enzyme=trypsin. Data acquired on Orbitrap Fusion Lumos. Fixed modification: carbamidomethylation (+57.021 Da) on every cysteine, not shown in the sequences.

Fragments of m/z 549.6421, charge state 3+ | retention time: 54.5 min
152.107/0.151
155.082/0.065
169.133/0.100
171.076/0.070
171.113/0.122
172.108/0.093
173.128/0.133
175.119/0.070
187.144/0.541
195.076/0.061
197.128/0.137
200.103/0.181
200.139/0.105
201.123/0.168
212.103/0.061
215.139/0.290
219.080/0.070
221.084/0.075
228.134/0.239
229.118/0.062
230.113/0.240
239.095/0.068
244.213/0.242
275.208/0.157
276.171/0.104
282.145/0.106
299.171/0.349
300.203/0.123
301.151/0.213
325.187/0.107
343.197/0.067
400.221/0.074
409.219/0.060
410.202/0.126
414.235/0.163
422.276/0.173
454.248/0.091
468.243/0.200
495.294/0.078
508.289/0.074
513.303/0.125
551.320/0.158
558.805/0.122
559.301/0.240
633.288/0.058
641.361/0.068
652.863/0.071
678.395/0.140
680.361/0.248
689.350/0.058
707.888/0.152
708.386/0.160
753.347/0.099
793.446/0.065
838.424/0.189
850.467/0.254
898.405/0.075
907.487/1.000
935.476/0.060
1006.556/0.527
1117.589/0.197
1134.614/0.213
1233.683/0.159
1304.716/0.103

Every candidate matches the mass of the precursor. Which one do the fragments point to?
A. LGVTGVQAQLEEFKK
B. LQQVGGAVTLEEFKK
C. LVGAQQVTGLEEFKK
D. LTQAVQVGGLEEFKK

Best fit: D
Compare the matched b and y ions: 6 for A, 5 for B, 6 for C and 18 for D.

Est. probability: 0.99
Assignments:
171.113 → int AV
172.108 → int QA-CO
187.144 → a2+
197.128 → b2-H2O+
200.103 → int QA
200.139 → int VQ-CO
212.103 → int TQ-H2O
215.139 → b2+
228.134 → int VQ
230.113 → int TQ
275.208 → y2+
276.171 → int FK
299.171 → int QAV
301.151 → int TQA
325.187 → b3-H2O+
343.197 → b3+
400.221 → int TQAV
414.235 → b4+
422.276 → y3+
454.248 → y8++
495.294 → b5-H2O+
513.303 → b5+
551.320 → y4+
558.805 → y10-H2O++
559.301 → y10-NH3++
641.361 → b6+
652.863 → y12++
680.361 → y5+
707.888 → y13-H2O++
708.386 → y13-NH3++
793.446 → y6+
850.467 → y7+
907.487 → y8+
1006.556 → y9+
1117.589 → y10-NH3+
1134.614 → y10+
1233.683 → y11+
1304.716 → y12+